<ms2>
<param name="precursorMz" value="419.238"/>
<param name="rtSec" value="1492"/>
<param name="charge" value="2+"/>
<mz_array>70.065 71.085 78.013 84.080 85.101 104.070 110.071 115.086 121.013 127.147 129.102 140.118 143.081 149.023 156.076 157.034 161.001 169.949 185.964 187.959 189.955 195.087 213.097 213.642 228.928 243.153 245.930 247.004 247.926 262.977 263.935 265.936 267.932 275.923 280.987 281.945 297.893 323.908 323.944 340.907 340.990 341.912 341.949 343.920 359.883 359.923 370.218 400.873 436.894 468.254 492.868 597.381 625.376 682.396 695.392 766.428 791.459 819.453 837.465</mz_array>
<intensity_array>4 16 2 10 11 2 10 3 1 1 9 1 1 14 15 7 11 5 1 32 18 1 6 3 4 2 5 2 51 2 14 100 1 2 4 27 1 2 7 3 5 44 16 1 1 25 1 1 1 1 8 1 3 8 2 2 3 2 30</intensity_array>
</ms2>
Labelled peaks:
y1 156.076
y2 213.097
y5 468.254
y7 695.392
y8 766.428
b2 143.081
b4 370.218
b7 625.376
b8 682.396
y2-H2O 195.087
a2 115.086
a7 597.381
p 837.465
imm(H) 110.071
Interpretation: AAARVGVGH
Certainty: probable
Share of listed intensity explained: 15% | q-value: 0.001 | Species: Homo sapiens | Observed mass: 836.461 Da | Order not shown by the fragments: A3-R4, V5-V7

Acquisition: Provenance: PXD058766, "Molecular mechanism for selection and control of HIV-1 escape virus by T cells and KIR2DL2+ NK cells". Organisms in this study: Homo sapiens and Human immunodeficiency virus 1. Conditions of this sample: strain: CD4.221-C*12:02; material: B lymphoblastoid cells; treatment: HIV-1 NL4-3 infection; genotype: virus wild type; time: 3 days post infection; extract: HLA class I peptides (W6/32 immunoprecipitation); fraction: odd fraction pool. Which protease was used? None; the peptides were measured undigested. Mass spectrometer used: Q Exactive HF.